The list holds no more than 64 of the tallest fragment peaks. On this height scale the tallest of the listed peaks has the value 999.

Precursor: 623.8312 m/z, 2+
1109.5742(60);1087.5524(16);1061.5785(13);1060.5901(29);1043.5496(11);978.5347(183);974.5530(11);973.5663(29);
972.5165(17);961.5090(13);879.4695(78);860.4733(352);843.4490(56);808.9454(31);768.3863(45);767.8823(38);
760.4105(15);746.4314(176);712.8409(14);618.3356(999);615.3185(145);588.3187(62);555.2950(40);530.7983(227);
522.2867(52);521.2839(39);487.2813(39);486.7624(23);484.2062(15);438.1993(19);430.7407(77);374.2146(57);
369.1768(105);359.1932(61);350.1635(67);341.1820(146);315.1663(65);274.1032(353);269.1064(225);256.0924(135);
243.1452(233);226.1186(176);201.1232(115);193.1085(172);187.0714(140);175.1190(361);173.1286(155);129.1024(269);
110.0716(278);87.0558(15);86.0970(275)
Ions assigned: imm(L/I) (86.0970); imm(N) (87.0558); internal-SI-CO (173.1286); y1 (175.1190); b2 (187.0714); internal-SI (201.1232); internal-NK (243.1452); b3-H2O (256.0924); b3 (274.1032); b6^2 (315.1663); b4-H2O (369.1768); y3 (374.2146); y7^2 (430.7407); b5-NH3 (484.2062); y8^2 (487.2813); y4 (521.2839); y9-NH3^2 (522.2867); y9^2 (530.7983); precursor-NH3^2 (615.3185); y5 (618.3356); y6 (746.4314); y7-NH3 (843.4490); y7 (860.4733); y8 (973.5663); y9 (1060.5901)
Possible identities:
1) ADSINKPFAQR, probability 0.99
Molecular formula: C54H87N17O17; Calculated monoisotopic mass: 1245.6466 Da; Matched intensity: 67%; Backbone bonds with an ion: 8 of 10; Organism: Mus musculus

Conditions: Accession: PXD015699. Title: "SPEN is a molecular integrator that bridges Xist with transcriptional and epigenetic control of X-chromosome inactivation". The sample was taken from Mus musculus. Experimental condition: material: nuclear extract; extract: GFP-trap immunoprecipitate. The peptides come from proteins digested with trypsin. The measurements used Q Exactive HF-X as the mass spectrometer and HCD for fragmentation.